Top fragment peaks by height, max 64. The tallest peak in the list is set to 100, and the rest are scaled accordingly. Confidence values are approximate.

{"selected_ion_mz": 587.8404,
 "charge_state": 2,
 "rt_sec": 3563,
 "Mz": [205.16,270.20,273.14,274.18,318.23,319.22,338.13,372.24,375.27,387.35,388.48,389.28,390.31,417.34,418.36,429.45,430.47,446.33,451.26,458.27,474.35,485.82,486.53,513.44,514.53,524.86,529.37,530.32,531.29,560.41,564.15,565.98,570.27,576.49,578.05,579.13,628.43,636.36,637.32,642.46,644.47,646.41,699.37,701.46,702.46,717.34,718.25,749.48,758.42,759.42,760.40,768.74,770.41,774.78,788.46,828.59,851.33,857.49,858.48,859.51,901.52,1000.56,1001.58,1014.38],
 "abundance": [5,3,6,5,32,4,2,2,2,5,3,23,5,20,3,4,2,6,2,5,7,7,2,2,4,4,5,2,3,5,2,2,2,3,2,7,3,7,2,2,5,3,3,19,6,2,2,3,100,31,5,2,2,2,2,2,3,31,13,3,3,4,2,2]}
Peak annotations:
387.35 → y3
458.27 → y4
529.37 → y5
644.47 → y6
701.46 → y7
758.42 → y8
857.49 → y9
485.82 → y10^2
205.16 → b2
318.23 → b3
417.34 → b4
474.35 → b5
531.29 → b6
646.41 → b7
788.46 → b9
901.52 → b10
1000.56 → b11
628.43 → b7-H2O
699.37 → b8-H2O
389.28 → a4
446.33 → a5
418.36 → b4 isotope
530.32 → y5 isotope
702.46 → y7 isotope
759.42 → y8 isotope
858.48 → y9 isotope
1001.58 → b11 isotope
Candidate: FGLVGGDAALVR, very high, 99%
Modifications: none | Mass error: +13.3 ppm | Matched intensity: 76% | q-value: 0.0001 | Measured neutral mass: 1173.666 Da | Residues the ladder does not order: F1-G2

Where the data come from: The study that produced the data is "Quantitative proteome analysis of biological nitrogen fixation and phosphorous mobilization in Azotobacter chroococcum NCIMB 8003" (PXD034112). Label-free quantitative proteomics of the free-living diazotroph Azotobacter chroococcum grown under nitrogen-fixing (diazotrophic) and/or phosphorus-mobilizing conditions. Cells were sampled at matched growth and consumption rates to compare proteome changes between conditions. The dataset was later reanalysed to test how statistical methods affect functional enrichment. The sample: organism: Azotobacter chroococcum; strain: NCIMB 8003; material: cells. Proteins were subjected to digestion with trypsin. MS2 spectra: CID, acquired on Orbitrap Fusion. Fragments were measured at unit resolution, so match them within 0.5 m/z.